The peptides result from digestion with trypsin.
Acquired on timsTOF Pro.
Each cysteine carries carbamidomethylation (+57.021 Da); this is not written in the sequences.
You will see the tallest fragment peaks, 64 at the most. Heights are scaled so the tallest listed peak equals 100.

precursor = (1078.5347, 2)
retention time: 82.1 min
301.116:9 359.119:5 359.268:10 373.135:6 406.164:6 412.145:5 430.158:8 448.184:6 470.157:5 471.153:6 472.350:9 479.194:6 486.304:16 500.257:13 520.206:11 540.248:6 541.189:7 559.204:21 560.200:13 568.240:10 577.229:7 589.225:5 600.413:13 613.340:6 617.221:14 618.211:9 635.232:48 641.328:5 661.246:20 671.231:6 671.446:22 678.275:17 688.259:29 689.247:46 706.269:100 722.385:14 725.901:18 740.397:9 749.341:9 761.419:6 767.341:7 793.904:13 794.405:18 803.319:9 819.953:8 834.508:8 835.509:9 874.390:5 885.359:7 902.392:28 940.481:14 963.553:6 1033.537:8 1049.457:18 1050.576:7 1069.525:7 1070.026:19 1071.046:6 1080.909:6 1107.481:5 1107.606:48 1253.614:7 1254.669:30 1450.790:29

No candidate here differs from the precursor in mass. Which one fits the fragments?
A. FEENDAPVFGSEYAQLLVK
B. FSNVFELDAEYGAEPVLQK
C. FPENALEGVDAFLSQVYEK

A

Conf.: almost certain, 99%
Ions assigned: 359.268 y3 | 472.350 y4 | 600.413 y5 | 671.446 y6 | 834.508 y7 | 963.553 y8 | 1050.576 y9 | 1107.606 y10 | 1254.669 y11 | 1450.790 y13 | 725.901 y13²⁺ | 761.419 y14²⁺ | 940.481 y17²⁺ | 406.164 b3 | 520.206 b4 | 635.232 b5 | 706.269 b6 | 803.319 b7 | 902.392 b8 | 1049.457 b9 | 617.221 b5-H2O | 618.211 b5-NH3 | 688.259 b6-H2O | 689.247 b6-NH3 | 885.359 b8-NH3 | 678.275 a6 | 874.390 a8 | 1069.525 prec-H2O²⁺ | 1070.026 prec-NH3²⁺ | 301.116 NDA internal | 359.119 END internal | 373.135 EEN internal | 430.158 ENDA internal
Probably co-isolated: GIDVQQVSLVINYDLPNNR [z=2] - 500.257 y4 | 613.340 y5 | 641.328 b6 | 740.397 b7